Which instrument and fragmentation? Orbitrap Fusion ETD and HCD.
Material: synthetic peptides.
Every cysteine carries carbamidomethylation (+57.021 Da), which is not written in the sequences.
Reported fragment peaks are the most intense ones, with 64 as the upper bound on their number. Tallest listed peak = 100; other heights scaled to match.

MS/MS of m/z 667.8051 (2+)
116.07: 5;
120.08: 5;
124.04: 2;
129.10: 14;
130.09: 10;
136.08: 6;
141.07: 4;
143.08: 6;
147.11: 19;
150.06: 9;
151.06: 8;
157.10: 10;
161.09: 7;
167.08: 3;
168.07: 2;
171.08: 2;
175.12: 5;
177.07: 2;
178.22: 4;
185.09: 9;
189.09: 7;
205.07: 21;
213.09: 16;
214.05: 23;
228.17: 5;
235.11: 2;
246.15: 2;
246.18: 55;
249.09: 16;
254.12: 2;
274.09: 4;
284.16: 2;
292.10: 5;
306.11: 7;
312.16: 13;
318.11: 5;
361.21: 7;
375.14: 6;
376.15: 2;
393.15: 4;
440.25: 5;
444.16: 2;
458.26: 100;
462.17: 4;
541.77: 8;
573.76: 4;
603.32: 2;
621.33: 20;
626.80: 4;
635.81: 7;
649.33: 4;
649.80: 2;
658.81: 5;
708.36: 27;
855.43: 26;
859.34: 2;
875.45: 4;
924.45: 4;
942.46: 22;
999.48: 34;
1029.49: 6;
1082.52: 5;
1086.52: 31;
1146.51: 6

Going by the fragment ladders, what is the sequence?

Since the precursor at m/z 667.8051 has charge 2+, its neutral mass is 1333.596 Da.

y series | from C-terminus | start H2O + H+ (19.018):
y1 147.11: +128.09 = K
y2 246.18: +99.07 = V
y3 361.21: +115.03 = D
y4 458.26: +97.05 = P
y5 621.33: +163.07 = Y
y6 708.36: +87.03 = S
y7 855.43: +147.07 = F
y8 942.46: +87.03 = S
y9 1029.49: +87.03 = S
y10 1086.52: +57.03 = G
Mass difference, last y ion to MH+: 248.08 = a gap that fits M(+15.99) + T (order open)

Series: b; read from: N-terminus; start: a proton (1.007):
b2 249.09: +248.08 = a gap that fits M(+15.99) + T (order open)
b3 306.11: +57.02 = G
b4 393.15: +87.04 = S

Combined: [248.08]GSSFSYPDVK. These steps give only the mass of each gap.

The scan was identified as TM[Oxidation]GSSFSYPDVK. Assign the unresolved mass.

- TM[Oxidation]: calculated 248.083, observed 248.08
Calculated mass 1333.586 Da; observed 1333.596 Da.

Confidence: 0.99
Ions assigned: 120.08 (imm. F), 129.10 (y1-H2O), 130.09 (y1-NH3), 136.08 (imm. Y), 147.11 (y1), 177.07 (internal-M[Oxidation]G-CO), 185.09 (b2-CH4SO), 205.07 (internal-M[Oxidation]G), 213.09 (internal-PD), 228.17 (y2-H2O), 235.11 (internal-SF), 246.18 (y2), 249.09 (b2), 274.09 (internal-M[Oxidation]GS-H2O), 292.10 (internal-M[Oxidation]GS), 306.11 (b3), 312.16 (internal-PDV), 361.21 (y3), 375.14 (b4-H2O), 376.15 (internal-YPD), 393.15 (b4), 440.25 (y4-H2O), 458.26 (y4), 462.17 (b5-H2O), 603.32 (y5-H2O), 621.33 (y5), 635.81 (precursor-CH4SO²⁺), 658.81 (precursor-H2O²⁺), 708.36 (y6), 855.43 (y7), 859.34 (b8-H2O), 924.45 (y8-H2O), 942.46 (y8), 1029.49 (y9), 1086.52 (y10)